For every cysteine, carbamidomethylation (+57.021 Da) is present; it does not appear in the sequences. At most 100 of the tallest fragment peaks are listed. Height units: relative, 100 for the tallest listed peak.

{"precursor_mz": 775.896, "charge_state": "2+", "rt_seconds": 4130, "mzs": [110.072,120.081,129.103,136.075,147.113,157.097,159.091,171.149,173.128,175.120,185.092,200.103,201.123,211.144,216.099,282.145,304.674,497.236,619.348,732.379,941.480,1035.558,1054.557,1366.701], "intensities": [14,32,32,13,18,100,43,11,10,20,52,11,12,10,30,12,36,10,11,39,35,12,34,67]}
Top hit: SPPSQLFSSVTSWK (prob. 90%)
Modified residues: none; Chemical formula: C71H107N17O22; Explained intensity: 79%; Cleavages seen: 6 of 13; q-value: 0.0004
Explained peaks:
mz,ion
147.113,y(1)+
941.480,y(8)+
1054.557,y(9)+
1366.701,y(12)+
732.379,y(13)++
185.092,b(2)+
282.145,b(3)+
497.236,b(5)+
129.103,y(1)-H2O+
157.097,a(2)+
173.128,int VT-CO
201.123,int VT
216.099,int SQ
120.081,F immonium
159.091,W immonium

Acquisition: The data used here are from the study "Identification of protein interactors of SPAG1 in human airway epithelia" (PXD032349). The biological source of the sample is Homo sapiens. Protein digestion was performed with trypsin. Fragmentation was carried out by HCD, with Q Exactive HF as the instrument.